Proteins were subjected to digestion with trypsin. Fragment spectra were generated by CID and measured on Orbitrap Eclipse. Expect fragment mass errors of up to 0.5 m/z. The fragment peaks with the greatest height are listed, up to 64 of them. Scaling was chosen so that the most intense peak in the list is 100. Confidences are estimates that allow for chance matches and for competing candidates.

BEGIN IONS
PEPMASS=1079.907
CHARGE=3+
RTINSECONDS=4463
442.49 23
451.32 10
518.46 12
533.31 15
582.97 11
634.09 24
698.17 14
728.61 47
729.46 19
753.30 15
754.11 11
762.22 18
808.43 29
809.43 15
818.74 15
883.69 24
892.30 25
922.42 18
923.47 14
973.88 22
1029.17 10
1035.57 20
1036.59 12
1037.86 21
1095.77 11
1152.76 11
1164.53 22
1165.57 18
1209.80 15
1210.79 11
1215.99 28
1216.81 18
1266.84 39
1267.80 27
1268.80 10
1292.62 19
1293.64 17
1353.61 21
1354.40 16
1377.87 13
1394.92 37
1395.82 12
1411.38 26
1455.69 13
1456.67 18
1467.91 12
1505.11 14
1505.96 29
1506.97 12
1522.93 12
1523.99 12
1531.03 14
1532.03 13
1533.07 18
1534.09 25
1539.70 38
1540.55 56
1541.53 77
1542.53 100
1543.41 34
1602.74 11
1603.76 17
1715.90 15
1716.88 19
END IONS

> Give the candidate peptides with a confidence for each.
(tmtpro)-IDC(cam)DNLEQYFIQQGGGPDK(tmtpro)K(tmtpro), 99%

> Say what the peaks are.
y1 at 451.32 | y2 at 883.69 | y2^2 at 442.49 | y4 at 1095.77 | y5 at 1152.76 | y6 at 1209.80 | y7 at 1266.84 | y7^2 at 634.09 | y8 at 1394.92 | y8^2 at 698.17 | y9 at 1522.93 | y9^2 at 762.22 | y10^2 at 818.74 | y11^2 at 892.30 | y12^2 at 973.88 | y13^2 at 1037.86 | y16^2 at 1215.99 | b2 at 533.31 | b4 at 808.43 | b6 at 1035.57 | b7 at 1164.53 | b8 at 1292.62 | b9 at 1455.69 | b9^2 at 728.61 | b10 at 1602.74 | b11 at 1715.90 | y8-17 at 1377.87 | b5 or b12^2 at 922.42 | b4 13C at 809.43 | b6 13C at 1036.59 | b7 13C at 1165.57 | y6 13C at 1210.79 | y7 13C at 1267.80 | b8 13C at 1293.64 | y8 13C at 1395.82 | y9 13C at 1523.99 | b11 13C at 1716.88

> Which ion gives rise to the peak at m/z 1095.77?
The ion at m/z 1095.77 is y4, corresponding to the last 4 residues (PDKK), charge 1+.

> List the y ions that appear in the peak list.
y1, y2, y4, y5, y6, y7, y8, y9, y10, y11, y12, y13 and y16.